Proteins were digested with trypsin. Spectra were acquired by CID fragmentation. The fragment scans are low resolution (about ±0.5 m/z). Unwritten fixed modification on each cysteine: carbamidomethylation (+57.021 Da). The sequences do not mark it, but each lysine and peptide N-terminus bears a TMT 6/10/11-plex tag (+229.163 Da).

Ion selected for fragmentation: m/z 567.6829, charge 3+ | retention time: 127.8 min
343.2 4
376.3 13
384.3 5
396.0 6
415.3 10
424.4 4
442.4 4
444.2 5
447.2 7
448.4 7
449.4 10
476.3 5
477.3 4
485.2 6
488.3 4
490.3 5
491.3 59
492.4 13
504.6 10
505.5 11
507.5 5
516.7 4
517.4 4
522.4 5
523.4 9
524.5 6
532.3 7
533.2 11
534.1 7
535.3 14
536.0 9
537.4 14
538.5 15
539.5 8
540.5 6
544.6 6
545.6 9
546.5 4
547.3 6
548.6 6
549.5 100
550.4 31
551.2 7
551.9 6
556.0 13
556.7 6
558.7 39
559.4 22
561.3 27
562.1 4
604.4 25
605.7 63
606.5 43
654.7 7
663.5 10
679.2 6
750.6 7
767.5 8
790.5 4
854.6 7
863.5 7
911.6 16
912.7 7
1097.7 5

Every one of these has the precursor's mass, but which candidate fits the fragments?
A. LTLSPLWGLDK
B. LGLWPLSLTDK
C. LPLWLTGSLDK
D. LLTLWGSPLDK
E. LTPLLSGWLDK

The answer is E. b and y ions matched to peaks: 8 for A, 3 for B, 5 for C, 6 for D and 14 for E.

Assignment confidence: 0.99
Peak annotations:
343.2: b1
376.3: y1
384.3: b5^2
415.3: y5-18^2
424.4: y5^2
444.2: b2
491.3: y2
492.4: y2 M+1
523.4: b3-18
549.5: b8^2
604.4: y3
605.7: b9^2
663.5: b10^2
767.5: b5
790.5: y4
854.6: b6
911.6: b7
912.7: b7 M+1
1097.7: b8